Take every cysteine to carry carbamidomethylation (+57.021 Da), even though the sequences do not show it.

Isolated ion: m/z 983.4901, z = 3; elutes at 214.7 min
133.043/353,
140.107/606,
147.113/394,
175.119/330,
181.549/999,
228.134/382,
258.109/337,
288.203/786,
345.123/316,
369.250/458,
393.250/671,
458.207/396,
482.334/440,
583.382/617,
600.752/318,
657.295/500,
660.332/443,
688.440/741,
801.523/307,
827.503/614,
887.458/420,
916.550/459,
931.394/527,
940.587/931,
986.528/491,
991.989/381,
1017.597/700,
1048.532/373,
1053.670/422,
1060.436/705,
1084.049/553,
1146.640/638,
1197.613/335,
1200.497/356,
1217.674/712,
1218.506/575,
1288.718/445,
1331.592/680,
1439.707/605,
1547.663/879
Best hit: [+42.0106]-SCEDGRALEGTLSELAAETDLPVVFVK, probability 99%
Modified residues: acetylation on the N-terminus; Elemental formula: C127H206N32O46S; Mass error: +0.0 ppm; Share of listed intensity explained: 47%; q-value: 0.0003; Neutral mass: 2947.448 Da; Residues whose order the peaks leave open: S1-L8, G10-T11, S13-E14, P22-V24, F25-V26
Ion assignments: 133.04: Imm-C(cam), 147.11: y1, 393.25: y3, 600.75: b11-H2O++, 657.30: b12-H2O++, 688.44: y6, 801.52: y7, 916.55: y8, 931.39: b8, 1017.60: y9, 1060.44: b9, 1146.64: y10, 1200.50: b11-H2O, 1217.67: y11, 1218.51: b11, 1288.72: y12, 1331.59: b12, 1547.66: b14

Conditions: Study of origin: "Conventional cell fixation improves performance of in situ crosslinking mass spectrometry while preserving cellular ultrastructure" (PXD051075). Species listed for the study: Escherichia coli and Homo sapiens. The sample: strain: A549; material: cells; treatment: no fixation; dose: 1 mM labeling reagent; time: 30 min labeling; medium: Ham's F-12K with 10% FBS. The proteins had been digested by trypsin. The fragmentation method was HCD, and the measurements were made on Orbitrap Eclipse.